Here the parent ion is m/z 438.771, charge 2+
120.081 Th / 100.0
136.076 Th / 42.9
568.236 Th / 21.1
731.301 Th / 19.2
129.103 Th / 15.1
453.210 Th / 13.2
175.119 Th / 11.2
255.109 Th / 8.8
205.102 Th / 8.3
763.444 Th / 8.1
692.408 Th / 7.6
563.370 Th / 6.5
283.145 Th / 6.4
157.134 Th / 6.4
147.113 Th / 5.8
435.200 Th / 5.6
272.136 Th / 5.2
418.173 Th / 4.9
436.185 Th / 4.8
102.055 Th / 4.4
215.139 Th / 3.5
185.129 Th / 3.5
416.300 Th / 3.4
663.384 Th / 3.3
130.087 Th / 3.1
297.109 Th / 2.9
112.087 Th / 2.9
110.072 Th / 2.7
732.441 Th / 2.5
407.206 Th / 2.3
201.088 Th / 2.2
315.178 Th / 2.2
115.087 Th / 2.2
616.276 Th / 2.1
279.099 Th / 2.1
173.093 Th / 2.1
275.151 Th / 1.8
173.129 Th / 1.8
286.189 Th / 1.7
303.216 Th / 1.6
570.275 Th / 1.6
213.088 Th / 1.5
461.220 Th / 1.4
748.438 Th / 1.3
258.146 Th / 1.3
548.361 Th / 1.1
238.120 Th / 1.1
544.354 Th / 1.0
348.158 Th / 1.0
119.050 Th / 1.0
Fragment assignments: {"y1": 175.119, "y2": 303.216, "y3": 416.300, "y4": 563.370, "y5": 692.408, "y6": 763.444, "b2": 185.129, "y2-NH3": 286.189, "a2": 157.134, "internal AE-CO": 173.093, "internal AE": 201.088, "internal AEF": 348.158, "imm(E)": 102.055, "imm(R-NH3)": 112.087, "imm(F)": 120.081}
Call: LAEFLKR (99%)
PTMs: none
Chemical formula: C41H69N11O10
Calculated monoisotopic mass: 875.5229 Da
Cleavages seen: 6 of 6
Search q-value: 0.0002
Observed mass: 875.527 Da
Order taken from the database: none

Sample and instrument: Sample conditions: material: cell pellet. Digestion enzyme: trypsin. Instrument | Q Exactive.